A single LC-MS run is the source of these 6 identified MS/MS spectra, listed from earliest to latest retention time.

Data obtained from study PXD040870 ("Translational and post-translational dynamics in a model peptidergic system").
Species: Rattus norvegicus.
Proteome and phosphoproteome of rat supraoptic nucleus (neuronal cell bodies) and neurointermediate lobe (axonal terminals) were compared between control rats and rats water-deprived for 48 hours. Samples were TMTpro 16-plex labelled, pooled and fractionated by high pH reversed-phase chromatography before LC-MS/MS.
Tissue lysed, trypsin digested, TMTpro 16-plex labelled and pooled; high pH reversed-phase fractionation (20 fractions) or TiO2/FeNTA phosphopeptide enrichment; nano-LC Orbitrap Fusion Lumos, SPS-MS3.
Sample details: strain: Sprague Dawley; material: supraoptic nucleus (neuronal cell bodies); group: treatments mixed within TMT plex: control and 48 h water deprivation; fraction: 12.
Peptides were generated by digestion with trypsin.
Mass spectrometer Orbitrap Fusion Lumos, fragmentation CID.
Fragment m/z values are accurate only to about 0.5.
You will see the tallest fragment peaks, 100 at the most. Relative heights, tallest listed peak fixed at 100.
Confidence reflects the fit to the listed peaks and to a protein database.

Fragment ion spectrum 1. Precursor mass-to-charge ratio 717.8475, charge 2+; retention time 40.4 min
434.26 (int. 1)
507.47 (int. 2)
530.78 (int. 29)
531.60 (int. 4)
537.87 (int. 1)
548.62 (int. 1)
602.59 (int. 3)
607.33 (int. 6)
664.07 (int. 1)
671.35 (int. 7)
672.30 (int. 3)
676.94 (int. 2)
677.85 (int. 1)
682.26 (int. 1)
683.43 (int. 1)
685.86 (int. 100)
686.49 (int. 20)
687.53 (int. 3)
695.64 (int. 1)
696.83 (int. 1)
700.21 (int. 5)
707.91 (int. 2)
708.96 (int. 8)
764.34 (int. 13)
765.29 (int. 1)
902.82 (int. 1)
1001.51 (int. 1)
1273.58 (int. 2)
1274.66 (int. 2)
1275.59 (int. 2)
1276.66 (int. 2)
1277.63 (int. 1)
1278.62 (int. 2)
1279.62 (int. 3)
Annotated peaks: {"764.34": "b(4)", "708.96": "parent-H2O++", "671.35": "y(5)", "672.30": "y(5) isotope", "765.29": "b(4) isotope"}
Possible peptides:
1. [TMTpro]-ENTDM[Oxidation]TTFR: 0.90

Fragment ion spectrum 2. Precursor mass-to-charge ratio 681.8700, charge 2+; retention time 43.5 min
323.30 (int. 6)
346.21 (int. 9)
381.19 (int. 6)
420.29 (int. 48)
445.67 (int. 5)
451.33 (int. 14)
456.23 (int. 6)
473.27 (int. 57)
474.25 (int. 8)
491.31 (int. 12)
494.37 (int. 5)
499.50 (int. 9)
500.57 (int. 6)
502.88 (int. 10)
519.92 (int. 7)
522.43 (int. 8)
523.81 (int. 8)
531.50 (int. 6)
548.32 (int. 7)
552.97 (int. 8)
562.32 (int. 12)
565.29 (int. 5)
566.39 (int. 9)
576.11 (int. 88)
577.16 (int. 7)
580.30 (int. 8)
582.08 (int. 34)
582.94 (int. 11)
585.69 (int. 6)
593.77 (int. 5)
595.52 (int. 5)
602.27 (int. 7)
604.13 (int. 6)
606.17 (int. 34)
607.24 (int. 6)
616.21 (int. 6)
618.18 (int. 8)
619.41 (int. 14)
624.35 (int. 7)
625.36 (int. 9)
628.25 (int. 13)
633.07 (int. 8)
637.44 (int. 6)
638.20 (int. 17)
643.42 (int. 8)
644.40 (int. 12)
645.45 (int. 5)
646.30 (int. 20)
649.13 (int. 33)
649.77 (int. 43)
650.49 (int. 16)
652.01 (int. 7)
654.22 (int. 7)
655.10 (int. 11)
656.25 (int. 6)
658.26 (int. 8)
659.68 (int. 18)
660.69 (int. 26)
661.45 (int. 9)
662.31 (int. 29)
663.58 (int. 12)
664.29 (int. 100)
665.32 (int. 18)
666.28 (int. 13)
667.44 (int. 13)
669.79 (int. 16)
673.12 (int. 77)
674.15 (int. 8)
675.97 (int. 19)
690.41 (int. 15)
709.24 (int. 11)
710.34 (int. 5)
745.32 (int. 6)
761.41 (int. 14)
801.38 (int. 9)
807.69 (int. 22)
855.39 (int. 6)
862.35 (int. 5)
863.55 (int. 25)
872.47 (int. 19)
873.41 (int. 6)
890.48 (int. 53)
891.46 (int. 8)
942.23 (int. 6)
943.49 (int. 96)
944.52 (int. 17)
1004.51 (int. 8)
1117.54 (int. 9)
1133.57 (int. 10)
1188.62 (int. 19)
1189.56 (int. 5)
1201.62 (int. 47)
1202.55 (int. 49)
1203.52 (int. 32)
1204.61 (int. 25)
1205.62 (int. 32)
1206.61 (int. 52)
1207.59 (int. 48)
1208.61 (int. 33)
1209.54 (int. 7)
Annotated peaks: {"943.49": "y(10)", "673.12": "parent-H2O++", "473.27": "y(5)", "890.48": "b(6)", "420.29": "b(1)", "662.31": "a(4)", "872.47": "y(9)", "1188.62": "b(10)", "944.52": "y(10) isotope", "690.41": "b(4)", "761.41": "b(5)", "562.32": "b(3)", "491.31": "b(2)", "801.38": "y(8)", "1117.54": "b(9)", "474.25": "y(5) isotope", "891.46": "b(6) isotope", "1004.51": "b(8)", "602.27": "y(6)", "456.23": "y(5)-NH3", "855.39": "y(9)-NH3", "1189.56": "b(10) isotope"}
Possible peptides:
1. [TMTpro]-DAAQAEGGLAR: 0.99

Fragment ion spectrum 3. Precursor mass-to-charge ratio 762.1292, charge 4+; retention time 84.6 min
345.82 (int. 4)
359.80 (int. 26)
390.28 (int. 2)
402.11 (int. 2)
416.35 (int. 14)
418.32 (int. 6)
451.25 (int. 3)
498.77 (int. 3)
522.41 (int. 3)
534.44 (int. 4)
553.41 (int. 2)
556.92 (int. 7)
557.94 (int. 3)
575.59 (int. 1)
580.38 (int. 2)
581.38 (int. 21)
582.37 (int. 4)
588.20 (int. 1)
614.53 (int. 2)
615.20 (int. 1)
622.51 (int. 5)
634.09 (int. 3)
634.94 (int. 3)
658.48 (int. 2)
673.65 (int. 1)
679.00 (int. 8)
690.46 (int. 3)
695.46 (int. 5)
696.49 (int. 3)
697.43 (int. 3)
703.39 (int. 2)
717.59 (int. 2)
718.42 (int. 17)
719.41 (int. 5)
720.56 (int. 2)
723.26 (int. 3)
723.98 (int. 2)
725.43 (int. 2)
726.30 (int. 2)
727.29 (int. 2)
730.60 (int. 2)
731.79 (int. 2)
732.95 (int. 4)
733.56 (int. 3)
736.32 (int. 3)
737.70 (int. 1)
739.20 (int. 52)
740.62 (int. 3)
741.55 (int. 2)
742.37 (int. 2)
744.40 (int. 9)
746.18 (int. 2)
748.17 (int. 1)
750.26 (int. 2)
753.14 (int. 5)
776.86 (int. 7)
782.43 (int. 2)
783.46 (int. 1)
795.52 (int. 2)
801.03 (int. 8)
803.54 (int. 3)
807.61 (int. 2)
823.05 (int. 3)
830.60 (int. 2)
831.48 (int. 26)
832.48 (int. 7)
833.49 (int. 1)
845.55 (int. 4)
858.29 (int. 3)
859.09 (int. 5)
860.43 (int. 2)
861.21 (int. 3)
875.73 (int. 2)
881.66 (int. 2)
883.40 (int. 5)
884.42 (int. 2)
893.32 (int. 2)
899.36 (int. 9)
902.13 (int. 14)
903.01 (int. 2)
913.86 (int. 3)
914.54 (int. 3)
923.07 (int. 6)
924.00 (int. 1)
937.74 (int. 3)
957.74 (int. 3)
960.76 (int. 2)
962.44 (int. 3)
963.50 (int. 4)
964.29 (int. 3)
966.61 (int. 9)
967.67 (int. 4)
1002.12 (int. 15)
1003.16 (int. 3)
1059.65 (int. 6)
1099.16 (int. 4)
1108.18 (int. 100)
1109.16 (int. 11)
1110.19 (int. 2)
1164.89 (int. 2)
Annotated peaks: {"1108.18": "y(16)++", "739.20": "y(16)+++", "831.48": "b(4)", "359.80": "b(3)++", "581.38": "b(2)", "718.42": "b(3)", "1002.12": "y(14)++", "902.13": "y(12)++", "416.35": "b(4)++", "966.61": "y(13)++", "679.00": "y(8)++", "801.03": "y(10)++", "832.48": "b(4) isotope", "1059.65": "y(15)++", "418.32": "b(1)", "719.41": "b(3) isotope", "582.37": "b(2) isotope", "690.46": "a(3)"}
Possible peptides:
1. [TMTpro]-IYHLPDAESDEDEDFK[TMTpro]EQTR: 0.99

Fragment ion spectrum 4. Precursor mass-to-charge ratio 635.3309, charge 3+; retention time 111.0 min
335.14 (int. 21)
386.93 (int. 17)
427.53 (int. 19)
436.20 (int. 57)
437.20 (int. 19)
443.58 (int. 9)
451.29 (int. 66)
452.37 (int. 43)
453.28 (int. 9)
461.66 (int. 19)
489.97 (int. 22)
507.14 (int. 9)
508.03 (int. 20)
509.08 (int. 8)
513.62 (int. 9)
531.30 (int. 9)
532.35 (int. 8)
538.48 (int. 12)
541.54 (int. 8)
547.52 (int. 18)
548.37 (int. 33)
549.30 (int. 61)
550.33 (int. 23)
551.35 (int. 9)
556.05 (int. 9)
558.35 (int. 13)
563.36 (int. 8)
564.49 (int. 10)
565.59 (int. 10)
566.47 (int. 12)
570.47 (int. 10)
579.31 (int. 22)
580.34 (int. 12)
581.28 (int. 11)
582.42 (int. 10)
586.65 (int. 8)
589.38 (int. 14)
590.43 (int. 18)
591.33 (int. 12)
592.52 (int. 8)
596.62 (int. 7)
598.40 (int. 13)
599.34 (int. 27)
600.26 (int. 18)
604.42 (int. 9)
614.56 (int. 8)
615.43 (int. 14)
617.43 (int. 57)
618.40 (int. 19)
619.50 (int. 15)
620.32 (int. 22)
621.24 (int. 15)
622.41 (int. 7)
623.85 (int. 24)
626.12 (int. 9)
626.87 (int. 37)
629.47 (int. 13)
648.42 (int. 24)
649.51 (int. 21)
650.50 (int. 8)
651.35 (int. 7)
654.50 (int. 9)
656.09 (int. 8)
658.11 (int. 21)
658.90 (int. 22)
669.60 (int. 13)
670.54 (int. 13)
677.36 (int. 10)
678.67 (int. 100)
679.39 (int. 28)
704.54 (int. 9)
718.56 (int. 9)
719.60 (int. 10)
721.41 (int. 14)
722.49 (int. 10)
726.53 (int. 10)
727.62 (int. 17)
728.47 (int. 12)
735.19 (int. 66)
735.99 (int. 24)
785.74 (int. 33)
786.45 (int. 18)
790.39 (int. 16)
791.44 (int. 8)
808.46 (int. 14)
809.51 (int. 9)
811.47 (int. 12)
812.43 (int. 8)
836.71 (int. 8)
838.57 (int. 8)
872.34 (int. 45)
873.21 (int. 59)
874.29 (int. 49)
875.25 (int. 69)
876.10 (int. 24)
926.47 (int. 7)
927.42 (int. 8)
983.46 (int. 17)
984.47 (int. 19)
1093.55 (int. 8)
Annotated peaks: {"678.67": "b(10)++", "735.19": "b(11)++", "549.30": "y(4)", "436.20": "y(3)", "785.74": "b(12)++", "648.42": "y(5)", "550.33": "y(4) isotope", "489.97": "b(7)++", "620.32": "b(3)", "335.14": "y(2)", "437.20": "y(3) isotope", "547.52": "b(8)++", "983.46": "y(8)", "790.39": "b(5)-H2O", "721.41": "b(4)", "808.46": "b(5)", "811.47": "y(6)", "507.14": "b(2)", "809.51": "b(5) isotope", "791.44": "b(5)-H2O isotope", "1093.55": "b(8)", "812.43": "y(6) isotope", "926.47": "y(7)"}
Possible peptides:
1. [TMTpro]-DSLTSLGDYVLTC[Carbamidomethyl]R: 0.90

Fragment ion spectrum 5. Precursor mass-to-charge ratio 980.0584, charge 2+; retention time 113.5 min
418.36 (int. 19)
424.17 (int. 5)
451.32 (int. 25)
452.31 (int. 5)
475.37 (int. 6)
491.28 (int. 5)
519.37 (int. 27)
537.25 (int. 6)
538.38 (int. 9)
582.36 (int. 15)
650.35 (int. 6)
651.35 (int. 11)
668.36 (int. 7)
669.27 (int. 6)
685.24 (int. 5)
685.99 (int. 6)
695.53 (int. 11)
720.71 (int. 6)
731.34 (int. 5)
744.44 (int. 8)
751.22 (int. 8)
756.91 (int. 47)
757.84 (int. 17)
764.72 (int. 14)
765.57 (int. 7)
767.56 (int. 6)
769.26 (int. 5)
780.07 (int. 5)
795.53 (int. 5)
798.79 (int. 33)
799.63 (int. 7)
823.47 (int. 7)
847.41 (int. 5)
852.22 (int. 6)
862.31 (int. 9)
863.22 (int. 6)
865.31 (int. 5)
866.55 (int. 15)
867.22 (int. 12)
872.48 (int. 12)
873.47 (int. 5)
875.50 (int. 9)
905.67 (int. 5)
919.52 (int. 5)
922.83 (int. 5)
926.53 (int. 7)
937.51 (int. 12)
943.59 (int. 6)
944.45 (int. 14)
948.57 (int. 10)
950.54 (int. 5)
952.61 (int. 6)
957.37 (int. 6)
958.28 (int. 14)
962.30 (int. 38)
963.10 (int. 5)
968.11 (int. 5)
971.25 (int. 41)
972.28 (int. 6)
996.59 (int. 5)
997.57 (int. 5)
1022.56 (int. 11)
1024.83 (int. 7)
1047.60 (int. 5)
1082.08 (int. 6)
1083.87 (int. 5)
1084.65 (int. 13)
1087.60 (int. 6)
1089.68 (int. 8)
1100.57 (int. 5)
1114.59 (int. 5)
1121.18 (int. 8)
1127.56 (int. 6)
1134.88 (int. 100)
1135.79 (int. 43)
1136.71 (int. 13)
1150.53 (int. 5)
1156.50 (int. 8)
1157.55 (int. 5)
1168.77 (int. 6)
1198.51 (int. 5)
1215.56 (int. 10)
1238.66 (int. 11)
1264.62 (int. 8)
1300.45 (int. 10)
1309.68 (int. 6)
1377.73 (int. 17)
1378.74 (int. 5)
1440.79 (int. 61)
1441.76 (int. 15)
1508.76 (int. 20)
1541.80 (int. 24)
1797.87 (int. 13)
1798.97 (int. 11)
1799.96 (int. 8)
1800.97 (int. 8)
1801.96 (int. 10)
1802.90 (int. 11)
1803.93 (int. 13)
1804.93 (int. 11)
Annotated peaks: {"1440.79": "y(9)", "971.25": "parent-H2O++", "519.37": "b(2)", "451.32": "y(1)", "1541.80": "y(10)", "1508.76": "b(10)", "418.36": "b(1)", "1377.73": "b(9)", "1441.76": "y(9) isotope", "582.36": "y(2)", "1084.65": "y(6)", "937.51": "y(5)", "695.53": "y(3)", "1022.56": "b(6)", "1215.56": "y(7)", "875.50": "b(5)", "744.44": "b(4)", "1264.62": "b(8)", "823.47": "y(4)", "919.52": "y(5)-H2O", "491.28": "a(2)", "452.31": "y(1) isotope", "1378.74": "b(9) isotope"}
Possible peptides:
1. [TMTpro]-LTPQMFNQLMK[TMTpro]: 0.99

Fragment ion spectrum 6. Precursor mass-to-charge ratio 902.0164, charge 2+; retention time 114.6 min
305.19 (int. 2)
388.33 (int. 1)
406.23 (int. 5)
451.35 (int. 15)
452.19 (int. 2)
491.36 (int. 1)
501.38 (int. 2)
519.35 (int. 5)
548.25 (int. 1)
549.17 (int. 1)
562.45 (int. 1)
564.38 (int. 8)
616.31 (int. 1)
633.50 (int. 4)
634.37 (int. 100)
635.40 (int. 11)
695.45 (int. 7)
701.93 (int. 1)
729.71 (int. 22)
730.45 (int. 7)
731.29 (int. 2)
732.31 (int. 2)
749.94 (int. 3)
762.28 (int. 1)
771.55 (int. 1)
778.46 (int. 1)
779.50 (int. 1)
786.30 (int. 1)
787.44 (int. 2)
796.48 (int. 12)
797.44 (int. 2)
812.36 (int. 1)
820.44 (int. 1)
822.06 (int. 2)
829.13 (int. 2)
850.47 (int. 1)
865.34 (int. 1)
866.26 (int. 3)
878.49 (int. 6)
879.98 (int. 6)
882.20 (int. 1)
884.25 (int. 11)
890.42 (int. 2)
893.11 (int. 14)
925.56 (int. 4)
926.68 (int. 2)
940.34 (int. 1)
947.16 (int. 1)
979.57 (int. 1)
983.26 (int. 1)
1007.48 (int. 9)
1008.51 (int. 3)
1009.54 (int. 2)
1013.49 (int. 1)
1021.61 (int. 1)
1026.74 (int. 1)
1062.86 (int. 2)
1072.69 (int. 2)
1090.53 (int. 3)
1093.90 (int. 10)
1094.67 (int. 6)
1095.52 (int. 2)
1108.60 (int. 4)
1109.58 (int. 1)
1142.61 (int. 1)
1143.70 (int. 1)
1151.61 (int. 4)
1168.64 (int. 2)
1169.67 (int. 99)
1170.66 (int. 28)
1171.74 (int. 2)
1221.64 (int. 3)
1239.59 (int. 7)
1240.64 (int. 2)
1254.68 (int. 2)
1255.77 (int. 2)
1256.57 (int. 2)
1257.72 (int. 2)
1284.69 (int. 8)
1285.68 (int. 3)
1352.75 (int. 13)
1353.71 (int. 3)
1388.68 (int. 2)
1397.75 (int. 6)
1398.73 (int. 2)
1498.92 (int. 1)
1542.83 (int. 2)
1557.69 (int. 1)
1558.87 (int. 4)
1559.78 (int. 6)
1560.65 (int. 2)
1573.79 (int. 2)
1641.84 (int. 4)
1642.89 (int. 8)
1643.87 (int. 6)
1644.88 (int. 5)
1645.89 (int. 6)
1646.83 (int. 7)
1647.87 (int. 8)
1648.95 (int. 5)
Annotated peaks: {"634.37": "b(3)", "1169.67": "y(7)", "1170.66": "y(7) isotope", "451.35": "y(1)", "893.11": "parent-H2O++", "1352.75": "b(9)", "796.48": "y(4)", "635.40": "b(3) isotope", "1007.48": "b(6)", "564.38": "y(2)", "1284.69": "y(8)", "695.45": "y(3)", "1239.59": "b(8)", "878.49": "b(5)", "1397.75": "y(9)", "519.35": "b(2)", "406.23": "b(1)", "925.56": "y(5)", "1151.61": "y(7)-H2O", "1108.60": "b(7)", "1221.64": "b(8)-H2O", "1090.53": "b(7)-H2O", "1008.51": "b(6) isotope", "1285.68": "y(8) isotope", "1353.71": "b(9) isotope", "797.44": "y(4) isotope", "452.19": "y(1) isotope", "1072.69": "y(6)", "926.68": "y(5) isotope", "501.38": "b(2)-H2O", "1240.64": "b(8) isotope", "1398.73": "y(9) isotope", "1109.58": "b(7) isotope"}
Possible peptides:
1. [TMTpro]-TLDPFETMLK[TMTpro]: 0.99